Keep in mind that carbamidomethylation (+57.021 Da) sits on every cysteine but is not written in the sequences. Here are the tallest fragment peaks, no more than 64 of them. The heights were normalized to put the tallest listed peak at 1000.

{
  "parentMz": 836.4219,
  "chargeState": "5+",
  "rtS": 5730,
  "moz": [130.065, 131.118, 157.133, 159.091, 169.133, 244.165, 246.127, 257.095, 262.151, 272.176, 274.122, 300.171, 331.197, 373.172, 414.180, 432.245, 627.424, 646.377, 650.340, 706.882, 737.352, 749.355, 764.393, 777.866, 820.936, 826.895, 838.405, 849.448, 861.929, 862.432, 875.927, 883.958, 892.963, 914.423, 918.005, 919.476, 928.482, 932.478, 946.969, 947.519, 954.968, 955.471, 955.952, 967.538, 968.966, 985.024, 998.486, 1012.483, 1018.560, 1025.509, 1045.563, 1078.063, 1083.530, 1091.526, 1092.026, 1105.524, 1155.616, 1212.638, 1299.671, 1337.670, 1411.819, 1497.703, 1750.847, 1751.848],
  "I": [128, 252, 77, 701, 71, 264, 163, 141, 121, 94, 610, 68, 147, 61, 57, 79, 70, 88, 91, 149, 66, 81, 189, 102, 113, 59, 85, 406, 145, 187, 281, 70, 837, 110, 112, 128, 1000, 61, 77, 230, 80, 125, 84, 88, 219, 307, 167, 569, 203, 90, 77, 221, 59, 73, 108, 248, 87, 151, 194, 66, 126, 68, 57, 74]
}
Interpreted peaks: 159.091 immonium W | 244.165 y2 | 246.127 a2 | 272.176 int WL-28 | 274.122 b2 | 300.171 int WL | 331.197 y3 | 373.172 int KED | 414.180 int CGPV | 432.245 y4 | 646.377 y6 | 650.340 y13^2 | 706.882 y14^2 | 737.352 b18^3 | 749.355 b12^2 | 764.393 y15^2 | 820.936 y16^2 | 849.448 y17^2 | 883.958 y18-18^2 | 892.963 y18^2 | 914.423 b15^2 | 919.476 y19-18^2 | 928.482 y19^2 | 947.519 y9 | 985.024 y20^2 | 1012.483 b17^2 | 1018.560 y10 | 1078.063 y21^2 | 1105.524 b18^2 | 1155.616 y11 | 1212.638 y12 | 1299.671 y13 | 1497.703 b12
Best hit: LCPFLEDHKEDILCGPVWLASGLDLSGHAGMLTLTSPK
Conf.: 99%
Alternative assignments: n/a
Theoretical neutral mass: 4177.0686 Da
Precursor mass error: +1.1 ppm
Share of listed intensity explained: 69%
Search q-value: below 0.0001
Taxon: Homo sapiens
Order not shown by the fragments: L1-C2, P3-I12, L13-G15, P16-V17, G30-L32, T33-L34, P37-K38

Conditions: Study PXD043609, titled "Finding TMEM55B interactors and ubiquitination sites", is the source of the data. This sample is of Homo sapiens origin. Recorded for this sample: strain: U2OS; material: cells; genotype: overexpression of TMEM55B-GFP; extract: GFP immunoprecipitation, gel bands. Proteins were proteolysed with trypsin. The fragmentation method was HCD, and the measurements were made on Orbitrap Fusion Lumos.